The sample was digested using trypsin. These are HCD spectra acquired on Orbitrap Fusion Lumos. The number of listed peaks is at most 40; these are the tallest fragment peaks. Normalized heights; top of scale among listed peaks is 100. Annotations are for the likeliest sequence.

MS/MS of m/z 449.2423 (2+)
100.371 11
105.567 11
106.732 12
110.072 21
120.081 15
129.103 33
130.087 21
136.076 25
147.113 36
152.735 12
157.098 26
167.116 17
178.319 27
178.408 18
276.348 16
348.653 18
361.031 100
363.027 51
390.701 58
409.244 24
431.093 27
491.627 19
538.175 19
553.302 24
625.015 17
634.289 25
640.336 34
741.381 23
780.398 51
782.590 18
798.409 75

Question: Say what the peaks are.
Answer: 147.113: y1 +K, 409.244: y3 +YV, 553.302: y5 +GS, 640.336: y6 +S, 741.381: y7 +T, 798.409: y8 +G, 157.098: b2 +VG, 130.087: y1-17, 780.398: y8-18, 390.701: y8-18(2+), 634.289: b7-18, 129.103: a2, 136.076: Imm-Y

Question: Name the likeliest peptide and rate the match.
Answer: VGTSGSYVK - 0.99

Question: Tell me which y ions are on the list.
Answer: y1, y3, y5, y6, y7 and y8.

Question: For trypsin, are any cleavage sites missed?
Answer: Zero missed sites.